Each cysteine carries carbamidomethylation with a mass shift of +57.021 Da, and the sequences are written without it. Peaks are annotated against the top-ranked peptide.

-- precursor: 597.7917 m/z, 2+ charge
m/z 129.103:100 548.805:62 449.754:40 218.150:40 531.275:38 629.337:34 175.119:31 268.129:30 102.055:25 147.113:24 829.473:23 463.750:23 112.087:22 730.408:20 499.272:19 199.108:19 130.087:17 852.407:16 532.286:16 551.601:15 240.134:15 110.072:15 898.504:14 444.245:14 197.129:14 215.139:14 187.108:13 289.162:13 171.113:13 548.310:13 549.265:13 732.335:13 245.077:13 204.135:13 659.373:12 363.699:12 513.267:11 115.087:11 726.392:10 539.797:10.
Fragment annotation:
y(1)+ +K	147.113
y(2)+ +A	218.150
y(4)+ +PE	444.245
y(5)+ +S	531.275
y(6)+ +K	659.373
y(7)+ +A	730.408
y(8)+ +V	829.473
b(2)+ +TP	199.108
y(1)-H2O+	129.103
y(1)-NH3+	130.087
y(5)-H2O+	513.267
y(9)-H3PO4+	898.504
y(9)-H3PO4++	449.754
b(3)-H3PO4+	268.129
a(2)+	171.113
precursor-H3PO4++	548.805
imm(E)	102.055
y(5)+ iso1	532.286
Candidates, best first:
#1 TPS[Phospho]VAKSPEAK (0.99)
Formula: C48H84N13O20P
Calculated mass: 1193.5693 Da
Precursor mass error: -0.4 ppm
Share of listed intensity explained: 60%
Backbone bonds with an ion: 8 of 10
Source protein: Ena/VASP-like protein (EVL, Q9UI08)
Species: Homo sapiens
Precursor neutral mass: 1193.569 Da

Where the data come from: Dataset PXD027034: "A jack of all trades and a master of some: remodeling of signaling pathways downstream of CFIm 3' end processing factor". The sample was taken from Homo sapiens. Sample details: material: cultured cells (cell line). The peptides were measured on Q Exactive HF.